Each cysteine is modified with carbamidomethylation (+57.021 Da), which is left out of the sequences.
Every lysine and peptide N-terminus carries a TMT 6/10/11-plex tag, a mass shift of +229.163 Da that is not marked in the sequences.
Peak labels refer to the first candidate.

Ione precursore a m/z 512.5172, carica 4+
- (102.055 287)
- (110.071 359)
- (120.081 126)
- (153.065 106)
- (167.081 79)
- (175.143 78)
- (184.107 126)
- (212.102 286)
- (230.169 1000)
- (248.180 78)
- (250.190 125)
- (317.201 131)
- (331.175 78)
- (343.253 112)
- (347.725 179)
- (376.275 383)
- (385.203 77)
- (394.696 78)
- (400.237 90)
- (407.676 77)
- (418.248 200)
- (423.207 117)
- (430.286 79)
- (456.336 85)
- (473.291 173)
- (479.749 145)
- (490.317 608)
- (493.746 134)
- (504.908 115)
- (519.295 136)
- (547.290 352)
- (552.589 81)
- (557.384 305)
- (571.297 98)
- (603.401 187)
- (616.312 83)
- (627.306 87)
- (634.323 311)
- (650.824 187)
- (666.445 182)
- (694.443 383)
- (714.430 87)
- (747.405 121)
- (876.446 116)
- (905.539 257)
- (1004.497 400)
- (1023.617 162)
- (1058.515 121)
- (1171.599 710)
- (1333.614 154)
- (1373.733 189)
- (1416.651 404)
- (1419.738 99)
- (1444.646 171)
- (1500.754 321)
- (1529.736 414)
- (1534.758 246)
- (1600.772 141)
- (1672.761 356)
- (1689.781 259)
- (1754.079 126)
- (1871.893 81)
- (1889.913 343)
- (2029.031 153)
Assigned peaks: -
Peptide matches: unidentified
Observed mass: 2046.040 Da

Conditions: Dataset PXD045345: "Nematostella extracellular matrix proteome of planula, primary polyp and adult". Origin (species): Nematostella vectensis. Recorded for this sample: material: decellularized mesoglea (extracellular matrix). The proteins were cleaved with trypsin. Source instrument: Q Exactive.